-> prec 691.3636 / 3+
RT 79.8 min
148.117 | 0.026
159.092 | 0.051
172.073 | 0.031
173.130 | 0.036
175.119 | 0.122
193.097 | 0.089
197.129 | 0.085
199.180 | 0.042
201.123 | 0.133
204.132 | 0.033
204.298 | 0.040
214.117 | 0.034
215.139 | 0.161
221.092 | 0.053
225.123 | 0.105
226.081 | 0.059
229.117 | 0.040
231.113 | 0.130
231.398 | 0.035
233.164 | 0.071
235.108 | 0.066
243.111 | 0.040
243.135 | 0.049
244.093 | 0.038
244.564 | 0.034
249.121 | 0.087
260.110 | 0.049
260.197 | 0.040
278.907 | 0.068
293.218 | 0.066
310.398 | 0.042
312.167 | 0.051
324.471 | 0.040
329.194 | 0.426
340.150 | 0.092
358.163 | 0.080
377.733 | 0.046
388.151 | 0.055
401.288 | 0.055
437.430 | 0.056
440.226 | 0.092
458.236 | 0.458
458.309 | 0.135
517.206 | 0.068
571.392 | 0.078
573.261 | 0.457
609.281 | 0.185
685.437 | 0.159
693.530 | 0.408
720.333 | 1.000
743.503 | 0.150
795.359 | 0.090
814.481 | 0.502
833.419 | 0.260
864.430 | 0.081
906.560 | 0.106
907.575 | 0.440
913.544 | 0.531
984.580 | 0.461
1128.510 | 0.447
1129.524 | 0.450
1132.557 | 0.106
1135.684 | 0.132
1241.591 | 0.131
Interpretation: EFENVNLNQAVENLGLIR
P(correct): 90%
Elemental formula: C90H146N26O30
Calculated mass: 2071.0698 Da
Mass error: -0.4 ppm
Matched intensity: 24%
Backbone bonds with an ion: 8 of 17
From protein: precorrin-2 dehydrogenase (MET8, Q5ADR1)
Measured neutral mass: 2071.069 Da
Assignments: 175.119 y1 | 249.121 a2 | 388.151 b3-H2O | 401.288 y3 | 458.309 y4 | 571.392 y5 | 685.437 y6 | 814.481 y7 | 913.544 y8 | 984.580 y9 | 1241.591 b11-NH3
Further peaks fit a co-eluting peptide: GYIWGHDLGELLFDEPGR (3+, m/z 692.00): 221.092 b2 | 329.194 y3 | 458.236 y4 | 573.261 y5 | 720.333 y6 | 833.419 y7 | 1128.510 b10 | 1132.557 y10

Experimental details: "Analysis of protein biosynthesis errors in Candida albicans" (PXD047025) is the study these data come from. organism=Candida albicans. Enzyme: trypsin. Data were collected on Q Exactive.